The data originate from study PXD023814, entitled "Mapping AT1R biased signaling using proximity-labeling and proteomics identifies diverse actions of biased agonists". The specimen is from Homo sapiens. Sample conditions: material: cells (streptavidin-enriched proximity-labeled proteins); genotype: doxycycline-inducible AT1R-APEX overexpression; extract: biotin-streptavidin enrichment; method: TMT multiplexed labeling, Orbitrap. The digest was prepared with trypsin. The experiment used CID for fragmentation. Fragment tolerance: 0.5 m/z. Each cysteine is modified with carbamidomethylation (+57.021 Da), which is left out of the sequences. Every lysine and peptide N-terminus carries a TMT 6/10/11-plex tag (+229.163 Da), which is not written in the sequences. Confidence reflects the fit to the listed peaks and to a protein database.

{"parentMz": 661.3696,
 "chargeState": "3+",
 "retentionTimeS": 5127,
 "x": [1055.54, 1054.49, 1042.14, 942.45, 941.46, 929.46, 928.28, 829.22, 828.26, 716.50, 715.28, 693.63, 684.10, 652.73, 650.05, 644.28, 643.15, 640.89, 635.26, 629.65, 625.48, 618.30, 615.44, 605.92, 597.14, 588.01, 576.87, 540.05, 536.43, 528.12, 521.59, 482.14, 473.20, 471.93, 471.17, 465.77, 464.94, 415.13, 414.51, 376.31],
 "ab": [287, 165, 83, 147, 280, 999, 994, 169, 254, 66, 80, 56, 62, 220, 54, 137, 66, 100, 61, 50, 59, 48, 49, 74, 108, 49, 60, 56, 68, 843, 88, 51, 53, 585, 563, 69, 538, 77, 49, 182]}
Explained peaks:
482.14 y3 +CFR
597.14 y4 +D
684.10 y5 +S
928.28 y7 +PF
464.94 y7(2+)
521.59 y8(2+) +L
715.28 b5
828.26 b6 +L
941.46 b7 +L
471.17 b7(2+)
1054.49 b8 +L
528.12 b8(2+)
640.89 b10-H2O(2+)
829.22 b6 isotope
942.45 b7 isotope
Peptide: IIAMGLLLPFSDCFR - 90%
Mods: only the fixed ones
Molecular formula: C89[13C]4H149N20[15N]O22S2
Matched intensity: 56%
Cleavages seen: 7 of 14
Protein's organism: Homo sapiens